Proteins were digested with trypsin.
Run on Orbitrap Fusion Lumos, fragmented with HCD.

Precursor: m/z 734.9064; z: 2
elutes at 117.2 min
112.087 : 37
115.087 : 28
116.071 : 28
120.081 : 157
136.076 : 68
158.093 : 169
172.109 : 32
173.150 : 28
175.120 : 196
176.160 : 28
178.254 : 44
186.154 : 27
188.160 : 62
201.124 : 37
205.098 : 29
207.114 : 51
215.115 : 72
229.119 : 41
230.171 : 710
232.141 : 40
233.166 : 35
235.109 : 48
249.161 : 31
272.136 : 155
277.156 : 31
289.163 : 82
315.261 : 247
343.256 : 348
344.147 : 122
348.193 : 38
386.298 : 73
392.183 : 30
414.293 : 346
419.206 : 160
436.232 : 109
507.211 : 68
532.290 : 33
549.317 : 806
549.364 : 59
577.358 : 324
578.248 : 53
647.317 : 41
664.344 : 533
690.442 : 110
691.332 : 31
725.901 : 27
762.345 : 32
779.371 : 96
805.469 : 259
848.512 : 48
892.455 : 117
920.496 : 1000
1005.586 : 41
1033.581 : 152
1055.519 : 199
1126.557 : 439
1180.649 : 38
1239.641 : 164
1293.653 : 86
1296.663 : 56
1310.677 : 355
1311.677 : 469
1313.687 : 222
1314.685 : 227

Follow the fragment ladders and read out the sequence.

With m/z 734.9064 and charge 2+, the precursor has a neutral mass of 1467.798 Da.

y ladder as read from the C-terminus, with water plus a proton (19.018) as the base:
y1 175.120: +156.102 = R
y2 232.141: +57.021 = G
y3 289.163: +57.022 = G
y4 436.232: +147.069 = F
y5 549.317: +113.085 = L/I
y6 664.344: +115.027 = D
y7 779.371: +115.027 = D
y8 892.455: +113.084 = L/I
y9 1055.519: +163.064 = Y
y10 1126.557: +71.038 = A
From the final y ion to the whole peptide (MH+): 342.25 = L/I with the terminal +229.16

b series, N-terminal residue first, counted from a proton (1.007):
b1 343.256: +342.249 = L/I with the terminal +229.16
b2 414.293: +71.037 = A
b3 577.358: +163.065 = Y
b4 690.442: +113.084 = L/I
b5 805.469: +115.027 = D
b6 920.496: +115.027 = D
b7 1033.581: +113.085 = L/I
b8 1180.649: +147.068 = F
From the final b ion to the full peptide (MH+, water subtracted): 270.15 = a mass that would fit N + R

So the match is [+229.1629]-LAYLDDIFGGR, and its mass works out to 1467.792 Da. The steps do not tell L from I, so the letters chosen there are not shown by the ladders.

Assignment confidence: firm
Fragment ions: 175.120 = y1 | 232.141 = y2 | 289.163 = y3 | 436.232 = y4 | 549.317 = y5 | 664.344 = y6 | 779.371 = y7 | 892.455 = y8 | 1055.519 = y9 | 1126.557 = y10 | 343.256 = b1 | 414.293 = b2 | 577.358 = b3 | 690.442 = b4 | 805.469 = b5 | 920.496 = b6 | 1033.581 = b7 | 1180.649 = b8 | 158.093 = y1-NH3 | 215.115 = y2-NH3 | 272.136 = y3-NH3 | 419.206 = y4-NH3 | 532.290 = y5-NH3 | 647.317 = y6-NH3 | 762.345 = y7-NH3 | 315.261 = a1 | 386.298 = a2 | 549.364 = a3 | 1005.586 = a7 | 725.901 = parent-H2O++ | 201.124 = internal-LD-CO | 205.098 = internal-FG | 207.114 = internal-AY-CO | 229.119 = internal-LD | 235.109 = internal-AY | 249.161 = internal-YL-CO | 277.156 = internal-YL | 344.147 = internal-LDD | 348.193 = internal-AYL | 392.183 = internal-YLD | 507.211 = internal-YLDD | 112.087 = imm(R-NH3) | 120.081 = imm(F) | 136.076 = imm(Y) | 230.171 = intact tag